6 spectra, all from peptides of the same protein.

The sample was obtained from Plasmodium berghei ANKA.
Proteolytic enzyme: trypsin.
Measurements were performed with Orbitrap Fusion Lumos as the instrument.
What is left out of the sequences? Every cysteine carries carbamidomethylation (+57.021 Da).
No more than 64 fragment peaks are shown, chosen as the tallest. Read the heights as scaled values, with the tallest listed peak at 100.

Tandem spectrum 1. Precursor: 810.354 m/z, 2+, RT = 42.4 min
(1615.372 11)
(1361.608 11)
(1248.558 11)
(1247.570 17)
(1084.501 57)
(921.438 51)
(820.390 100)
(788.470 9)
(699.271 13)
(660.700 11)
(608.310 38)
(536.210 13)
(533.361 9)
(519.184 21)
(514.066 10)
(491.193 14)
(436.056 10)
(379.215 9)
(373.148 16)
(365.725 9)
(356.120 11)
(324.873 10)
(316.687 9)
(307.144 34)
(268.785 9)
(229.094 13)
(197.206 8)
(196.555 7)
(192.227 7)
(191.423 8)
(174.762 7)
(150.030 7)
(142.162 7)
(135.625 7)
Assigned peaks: y2+ = 307.14, y5+ = 608.31, y7+ = 820.39, y8+ = 921.44, y9+ = 1084.50, y10+ = 1247.57, y11+ = 1361.61, b4+ = 373.15, b5+ = 536.21, b6+ = 699.27, b4-NH3+ = 356.12, b5-NH3+ = 519.18, int NN = 229.09
Proposed peptide: GSNNYYTPDTSICK (firm, 99%)

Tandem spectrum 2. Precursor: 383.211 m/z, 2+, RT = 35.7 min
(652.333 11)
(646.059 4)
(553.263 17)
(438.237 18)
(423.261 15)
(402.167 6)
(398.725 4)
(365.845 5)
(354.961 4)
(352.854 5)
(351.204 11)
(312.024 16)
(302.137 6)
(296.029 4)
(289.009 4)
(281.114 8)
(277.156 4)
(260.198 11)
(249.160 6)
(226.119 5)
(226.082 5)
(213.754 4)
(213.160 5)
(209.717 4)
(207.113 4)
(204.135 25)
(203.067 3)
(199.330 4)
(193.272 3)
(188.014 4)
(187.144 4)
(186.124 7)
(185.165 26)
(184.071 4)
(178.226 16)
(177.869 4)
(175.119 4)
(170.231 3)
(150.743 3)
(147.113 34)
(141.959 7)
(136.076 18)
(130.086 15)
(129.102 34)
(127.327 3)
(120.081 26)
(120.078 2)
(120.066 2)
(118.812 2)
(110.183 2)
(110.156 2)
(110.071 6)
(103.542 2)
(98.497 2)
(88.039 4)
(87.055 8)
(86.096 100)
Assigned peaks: y1+ = 147.11, y2+ = 204.14, y3+ = 351.20, y4+ = 438.24, y5+ = 553.26, y6+ = 652.33, b2+ = 213.16, y1-H2O+ = 129.10, y1-NH3+ = 130.09, y2-H2O+ = 186.12, a2+ = 185.17, int DS = 203.07, int VDS = 302.14, imm. L/I = 86.10, imm. D = 88.04, imm. F = 120.08
Proposed peptide: IVDSFGK (firm, 99%)

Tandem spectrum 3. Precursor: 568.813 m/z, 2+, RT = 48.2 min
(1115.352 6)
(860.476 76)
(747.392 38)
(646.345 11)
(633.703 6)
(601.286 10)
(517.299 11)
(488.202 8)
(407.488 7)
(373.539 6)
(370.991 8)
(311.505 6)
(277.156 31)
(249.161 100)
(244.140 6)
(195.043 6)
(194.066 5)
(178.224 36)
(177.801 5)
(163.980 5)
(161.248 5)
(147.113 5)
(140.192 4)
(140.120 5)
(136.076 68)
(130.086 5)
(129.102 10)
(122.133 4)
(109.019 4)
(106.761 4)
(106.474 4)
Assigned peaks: y1+ = 147.11, y4+ = 517.30, y5+ = 646.35, y6+ = 747.39, y7+ = 860.48, b2+ = 277.16, y1-H2O+ = 129.10, y1-NH3+ = 130.09, a2+ = 249.16, int TEQE = 488.20, imm. Y = 136.08
Proposed peptide: YILTEQEIK (firm, 99%)

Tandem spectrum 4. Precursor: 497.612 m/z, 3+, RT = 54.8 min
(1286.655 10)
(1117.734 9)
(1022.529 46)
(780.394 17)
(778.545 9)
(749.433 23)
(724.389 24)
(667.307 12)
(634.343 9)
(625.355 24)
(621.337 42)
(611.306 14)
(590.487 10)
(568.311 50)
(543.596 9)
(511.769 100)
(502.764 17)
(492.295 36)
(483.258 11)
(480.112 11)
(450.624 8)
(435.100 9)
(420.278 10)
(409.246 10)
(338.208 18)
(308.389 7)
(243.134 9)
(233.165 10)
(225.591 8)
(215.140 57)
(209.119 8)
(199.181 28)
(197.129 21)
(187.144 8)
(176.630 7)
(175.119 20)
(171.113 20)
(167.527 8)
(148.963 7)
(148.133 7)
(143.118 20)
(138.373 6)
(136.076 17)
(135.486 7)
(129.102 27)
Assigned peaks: y1+ = 175.12, y4+ = 492.30, y5+ = 621.34, y6+ = 749.43, y8++ = 483.26, y9+ = 1022.53, y9++ = 511.77, y10++ = 568.31, b2+ = 243.13, y9-H2O++ = 502.76, b3-H2O+ = 338.21, b7-H2O+ = 724.39, a2+ = 215.14, int IG-CO = 143.12, int IG = 171.11
Proposed peptide: EIIIGSEKEGLFR (firm, 99%)

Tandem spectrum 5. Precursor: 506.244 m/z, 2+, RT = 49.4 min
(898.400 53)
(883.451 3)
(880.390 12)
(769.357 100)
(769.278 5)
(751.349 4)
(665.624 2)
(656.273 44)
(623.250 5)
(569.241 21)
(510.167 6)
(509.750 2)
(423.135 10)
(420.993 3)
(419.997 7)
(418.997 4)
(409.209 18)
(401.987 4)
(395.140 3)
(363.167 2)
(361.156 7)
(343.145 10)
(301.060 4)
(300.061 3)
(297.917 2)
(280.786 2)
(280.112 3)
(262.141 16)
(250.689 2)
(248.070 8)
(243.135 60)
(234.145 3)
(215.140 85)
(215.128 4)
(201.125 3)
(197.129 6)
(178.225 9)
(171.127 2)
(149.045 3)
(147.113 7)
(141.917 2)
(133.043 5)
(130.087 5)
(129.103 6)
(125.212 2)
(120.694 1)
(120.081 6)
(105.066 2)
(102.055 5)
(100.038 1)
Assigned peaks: y1+ = 147.11, y2+ = 262.14, y3+ = 409.21, y4+ = 569.24, y5+ = 656.27, y6+ = 769.36, y7+ = 898.40, b2+ = 243.14, y1-H2O+ = 129.10, y1-NH3+ = 130.09, y6-H2O+ = 751.35, y7-H2O+ = 880.39, a2+ = 215.14, int LS = 201.13, int SC = 248.07, int LSC-H2O = 343.15, int LSC = 361.16, int SCF = 395.14, int CFD = 423.14, int SCFD = 510.17, imm. E = 102.06, imm. F = 120.08, imm. C(cam) = 133.04
Proposed peptide: IELSCFDK (firm, 99%)

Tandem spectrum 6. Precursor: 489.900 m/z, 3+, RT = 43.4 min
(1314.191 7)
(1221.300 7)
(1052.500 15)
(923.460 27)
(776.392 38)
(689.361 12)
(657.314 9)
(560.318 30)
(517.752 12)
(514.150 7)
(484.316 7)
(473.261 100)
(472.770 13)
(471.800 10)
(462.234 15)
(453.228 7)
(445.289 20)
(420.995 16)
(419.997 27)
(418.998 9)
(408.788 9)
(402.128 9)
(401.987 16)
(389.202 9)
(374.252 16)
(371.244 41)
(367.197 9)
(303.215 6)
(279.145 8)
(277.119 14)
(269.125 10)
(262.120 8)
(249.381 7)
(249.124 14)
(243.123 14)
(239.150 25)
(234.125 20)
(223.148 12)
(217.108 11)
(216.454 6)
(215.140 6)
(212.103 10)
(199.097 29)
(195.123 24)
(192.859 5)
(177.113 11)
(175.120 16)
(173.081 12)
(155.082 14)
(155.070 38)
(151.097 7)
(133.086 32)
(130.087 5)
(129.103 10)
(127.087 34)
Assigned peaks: y1+ = 175.12, y2+ = 303.22, y3+ = 374.25, y4+ = 445.29, y4++ = 223.15, y5+ = 560.32, y6+ = 689.36, y7+ = 776.39, y8+ = 923.46, y8++ = 462.23, y9+ = 1052.50, y11++ = 657.31, b2+ = 155.08, b3+ = 269.13, y8-H2O++ = 453.23, y9-H2O++ = 517.75, a2+ = 127.09
Proposed peptide: GPNFEFSEDAAKR (firm, 99%)

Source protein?
LCCL domain-containing protein (PBANKA_1035200, A0A509ANB6).

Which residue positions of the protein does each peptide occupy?
EIIIGSEKEGLFR (82-94), IVDSFGK (411-417), GPNFEFSEDAAKR (439-451), IELSCFDK (684-691), YILTEQEIK (1004-1012), GSNNYYTPDTSICK (1115-1128).

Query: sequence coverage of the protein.
Coverage: 64 of 1304 residues, 5%.